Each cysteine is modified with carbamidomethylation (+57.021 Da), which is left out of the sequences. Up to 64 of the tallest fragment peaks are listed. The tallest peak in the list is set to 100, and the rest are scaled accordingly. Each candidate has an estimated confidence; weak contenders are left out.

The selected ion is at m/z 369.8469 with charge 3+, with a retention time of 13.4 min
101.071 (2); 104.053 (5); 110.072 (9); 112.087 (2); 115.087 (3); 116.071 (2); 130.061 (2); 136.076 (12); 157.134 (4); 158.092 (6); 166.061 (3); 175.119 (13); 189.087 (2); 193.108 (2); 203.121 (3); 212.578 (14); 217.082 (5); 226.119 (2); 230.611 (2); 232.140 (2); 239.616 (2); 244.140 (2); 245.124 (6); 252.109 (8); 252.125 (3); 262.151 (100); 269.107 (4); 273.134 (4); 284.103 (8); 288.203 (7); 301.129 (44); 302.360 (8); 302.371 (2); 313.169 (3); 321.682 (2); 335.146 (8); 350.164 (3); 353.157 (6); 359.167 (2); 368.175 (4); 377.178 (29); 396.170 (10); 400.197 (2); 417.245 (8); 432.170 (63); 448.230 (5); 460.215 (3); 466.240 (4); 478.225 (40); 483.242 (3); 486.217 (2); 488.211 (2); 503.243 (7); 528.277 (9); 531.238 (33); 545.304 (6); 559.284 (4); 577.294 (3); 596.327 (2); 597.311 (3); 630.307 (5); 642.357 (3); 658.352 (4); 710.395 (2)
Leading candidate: YHMVVTDSR
Certainty: confident
Elemental formula: C47H74N14O15S | Matched intensity: 72% | Bonds covered: 7 of 8 | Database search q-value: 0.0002 | Protein's organism: Legionella pneumophila | Precursor neutral mass: 1106.519 Da | Termini: one end was not made by the enzyme | Residues whose order the peaks leave open: Y1-H2
Peak annotations: {"M immonium": 104.053, "H immonium": 110.072, "R-NH3 immonium": 112.087, "Y immonium": 136.076, "y1-NH3": 158.092, "y1": 175.119, "internal-TD-CO": 189.087, "internal-TD": 217.082, "y4-H2O++": 230.611, "y4++": 239.616, "y2-H2O": 244.140, "y2-NH3": 245.124, "y2": 262.151, "internal-HM": 269.107, "a2": 273.134, "b2": 301.129, "y3-H2O": 359.167, "internal-HMV": 368.175, "y3": 377.178, "b3": 432.170, "y4-H2O": 460.215, "y4": 478.225, "a4": 503.243, "b4": 531.238, "y5-H2O": 559.284, "y5": 577.294, "b5": 630.307, "y6-H2O": 658.352}

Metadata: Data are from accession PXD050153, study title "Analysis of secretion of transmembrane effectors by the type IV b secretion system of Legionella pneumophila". organism=Legionella pneumophila. Peptides were produced with trypsin as the protease. Data were collected with HCD fragmentation on Q Exactive.